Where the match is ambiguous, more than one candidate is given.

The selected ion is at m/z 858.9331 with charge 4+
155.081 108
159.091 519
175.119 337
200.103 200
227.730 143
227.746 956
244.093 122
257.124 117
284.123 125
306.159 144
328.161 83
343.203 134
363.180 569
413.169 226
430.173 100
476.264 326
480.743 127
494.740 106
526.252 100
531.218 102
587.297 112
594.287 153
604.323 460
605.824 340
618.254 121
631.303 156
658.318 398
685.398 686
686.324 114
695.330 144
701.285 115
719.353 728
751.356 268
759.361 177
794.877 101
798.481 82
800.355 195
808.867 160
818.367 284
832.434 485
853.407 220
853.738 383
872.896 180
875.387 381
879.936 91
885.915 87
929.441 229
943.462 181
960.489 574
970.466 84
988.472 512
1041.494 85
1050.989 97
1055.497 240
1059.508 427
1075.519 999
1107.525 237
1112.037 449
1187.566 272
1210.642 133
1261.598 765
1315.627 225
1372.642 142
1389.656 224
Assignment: EAYHAVVLSYGAEDHQPLEIPGEELPGVVSAR (possible, 60%)
Precursor neutral mass: 3431.703 Da
What each peak is:
| m/z | ion |
|---|---|
| 175.119 | y1 |
| 685.398 | y7 |
| 343.203 | y7++ |
| 798.481 | y8 |
| 1210.642 | y12 |
| 605.824 | y12++ |
| 1055.497 | b19++ |
| 1112.037 | b20++ |
| 1372.642 | b13-H2O |
| 284.123 | internal PGE |
| 413.169 | internal PGEE |
| 526.252 | internal PGEEL |
Probable second peptide in the scan: YTEHSTVGLAQQWDQLDQLGMR (3+, m/z 859.41): y2 306.159, y3 363.180, y4 476.264, b4 531.218, y5 604.323, b5 618.254, y6 719.353, b7 818.367, y7 832.434, b8 875.387, y8 960.489, b9 988.472, b10 1059.508, y9 1075.519, b11 1187.566, y10 1261.598, b12 1315.627, y11 1389.656

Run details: Peptides were produced with trypsin as the protease. The fragmentation method was HCD.